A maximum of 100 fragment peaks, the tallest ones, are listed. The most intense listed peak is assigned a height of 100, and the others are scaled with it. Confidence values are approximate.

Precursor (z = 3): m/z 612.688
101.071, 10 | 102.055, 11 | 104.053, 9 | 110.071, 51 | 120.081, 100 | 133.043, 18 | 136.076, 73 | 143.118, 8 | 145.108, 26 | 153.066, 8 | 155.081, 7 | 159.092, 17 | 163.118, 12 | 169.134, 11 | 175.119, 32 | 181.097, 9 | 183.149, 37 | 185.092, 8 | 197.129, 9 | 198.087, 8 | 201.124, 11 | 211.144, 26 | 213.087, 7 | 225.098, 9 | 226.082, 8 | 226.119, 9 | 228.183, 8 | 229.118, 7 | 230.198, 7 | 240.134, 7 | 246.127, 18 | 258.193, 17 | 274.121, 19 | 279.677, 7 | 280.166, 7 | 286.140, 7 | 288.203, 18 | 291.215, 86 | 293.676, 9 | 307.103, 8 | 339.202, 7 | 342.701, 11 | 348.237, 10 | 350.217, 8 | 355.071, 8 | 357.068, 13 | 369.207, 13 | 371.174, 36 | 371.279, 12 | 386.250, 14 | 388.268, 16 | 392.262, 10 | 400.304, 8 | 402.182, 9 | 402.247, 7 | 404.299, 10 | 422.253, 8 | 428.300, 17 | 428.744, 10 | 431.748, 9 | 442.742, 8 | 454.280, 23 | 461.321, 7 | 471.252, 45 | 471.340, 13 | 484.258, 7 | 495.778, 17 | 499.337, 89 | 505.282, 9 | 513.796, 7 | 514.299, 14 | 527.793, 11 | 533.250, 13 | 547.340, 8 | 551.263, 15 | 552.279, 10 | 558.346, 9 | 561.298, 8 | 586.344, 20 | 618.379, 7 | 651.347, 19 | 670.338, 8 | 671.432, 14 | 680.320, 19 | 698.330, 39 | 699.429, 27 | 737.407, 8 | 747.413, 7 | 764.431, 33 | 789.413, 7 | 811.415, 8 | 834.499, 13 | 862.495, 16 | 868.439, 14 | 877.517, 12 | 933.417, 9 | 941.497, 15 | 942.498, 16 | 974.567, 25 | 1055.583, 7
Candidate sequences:
* [iTRAQ4plex]-RDAVIYPILVEFTR [high, 99%]
Chemical formula: C83[13C]3H138N21[15N]O22
Explained intensity: 29%
Cleavages seen: 8 of 13
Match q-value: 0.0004
Source protein: Hypoxia up-regulated protein 1 (Hyou1, Q9JKR6)
Residues: 438-451
Measured neutral mass: 1835.042 Da
Peptide ends: one end was not made by the enzyme
Assigned peaks:
- imm F, 120.081
- imm Y, 136.076
- y(6), 764.431
- y(1), 175.119
- b(5), 699.429
- intact tag, 145.108
- y(8), 974.567
- b(4), 586.344
- y(5), 651.347
- b(6), 862.495
- a(5), 671.432
- a(6), 834.499
- y(7), 877.517
- imm E, 102.055
- y(4), 552.279
- b(4)++, 293.676
- b(6)++, 431.748
- a(4), 558.346
- b(5)++, 350.217
- int DAV, 286.140

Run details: Sample species: Mus musculus. Sample conditions: material: sperm; itraq mix: Cmtm4 knockout and wild type. Digestion of the proteins employed trypsin. The instrument was Q Exactive.